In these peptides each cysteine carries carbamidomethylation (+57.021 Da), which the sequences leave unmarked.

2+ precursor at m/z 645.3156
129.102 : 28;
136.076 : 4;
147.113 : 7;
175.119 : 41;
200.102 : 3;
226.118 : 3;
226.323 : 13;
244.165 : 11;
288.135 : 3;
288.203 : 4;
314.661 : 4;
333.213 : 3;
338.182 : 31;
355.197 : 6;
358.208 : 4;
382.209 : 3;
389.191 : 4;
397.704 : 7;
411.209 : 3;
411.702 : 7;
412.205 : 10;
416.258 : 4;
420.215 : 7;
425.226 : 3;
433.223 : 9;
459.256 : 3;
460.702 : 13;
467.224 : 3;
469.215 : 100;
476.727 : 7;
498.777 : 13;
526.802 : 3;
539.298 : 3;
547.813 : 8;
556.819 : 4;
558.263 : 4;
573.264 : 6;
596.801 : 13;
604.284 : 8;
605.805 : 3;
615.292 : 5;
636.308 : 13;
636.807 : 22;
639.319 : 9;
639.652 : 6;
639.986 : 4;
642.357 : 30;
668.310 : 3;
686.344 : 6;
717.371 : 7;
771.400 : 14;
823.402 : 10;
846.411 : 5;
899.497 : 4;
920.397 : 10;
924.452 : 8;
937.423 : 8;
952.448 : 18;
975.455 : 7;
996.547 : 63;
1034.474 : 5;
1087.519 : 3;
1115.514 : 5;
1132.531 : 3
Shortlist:
1. ASREEIHEYR: 0.99
Calculated mass: 1288.6160 Da | Share of listed intensity explained: 32% | Backbone bonds with an ion: 7 of 9 | Protein: Alpha-internexin (Ina, P23565) | Organism: Rattus norvegicus
Annotated peaks: 136.076 [immonium Y]; 175.119 [y1]; 338.182 [y2]; 412.205 [b7++]; 467.224 [y3]; 476.727 [b8++]; 558.263 [b9++]; 573.264 [b5]; 604.284 [y4]; 636.308 [p-H2O++]; 636.807 [p-NH3++]; 686.344 [b6]; 717.371 [y5]; 823.402 [b7]; 846.411 [y6]; 924.452 [a8]; 952.448 [b8]; 975.455 [y7]; 1087.519 [a9]; 1115.514 [b9]

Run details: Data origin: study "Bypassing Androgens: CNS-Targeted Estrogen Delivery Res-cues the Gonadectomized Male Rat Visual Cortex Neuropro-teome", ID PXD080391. The sample material stems from Rattus norvegicus. Sample conditions: strain: Brown Norway; material: visual cortex; treatment: orchiectomy. Protein digestion was performed with trypsin. The peptides were measured on Orbitrap Exploris 480.